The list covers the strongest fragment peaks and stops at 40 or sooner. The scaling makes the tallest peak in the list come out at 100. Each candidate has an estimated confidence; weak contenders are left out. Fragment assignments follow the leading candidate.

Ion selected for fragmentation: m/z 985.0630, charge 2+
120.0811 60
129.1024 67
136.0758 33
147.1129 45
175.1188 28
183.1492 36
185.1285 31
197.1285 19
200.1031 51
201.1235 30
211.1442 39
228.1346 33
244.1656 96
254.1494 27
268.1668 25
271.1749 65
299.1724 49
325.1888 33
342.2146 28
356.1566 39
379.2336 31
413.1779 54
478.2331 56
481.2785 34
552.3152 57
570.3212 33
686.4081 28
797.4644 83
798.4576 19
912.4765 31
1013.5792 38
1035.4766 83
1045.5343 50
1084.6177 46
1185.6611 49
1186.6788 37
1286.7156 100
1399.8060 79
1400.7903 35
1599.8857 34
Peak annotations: y1 +K 147.1129, y2 +P 244.1656, y6 686.4081, y9 +EVV 1013.5792, y10 +A 1084.6177, y11 +T 1185.6611, y12 +T 1286.7156, y13 +L 1399.8060, b3 +AAG 200.1031, b4 +V 299.1724, b7 +ASL 570.3212, y1-H2O 129.1024, b7-H2O 552.3152, a4 271.1749, internal AGV 228.1346
Best match: AAGVASLLTTAEVVVTEIPK
Confidence: very strong
Modified residues: none; Molecular formula: C88H153N21O29; Precursor mass error: -1.5 ppm; Backbone bonds with an ion: 10 of 19; Protein: 60 kDa heat shock protein, mitochondrial (HSPD1, P10809); Residues: 532-551; Observed mass: 1968.111 Da; Order not shown by the fragments: A1-G3, A5-L7, E12-V14, V15-I18

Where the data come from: Origin (species): Homo sapiens. Sample conditions: material: cell line; strain: OVISE. Fragmentation mode: HCD.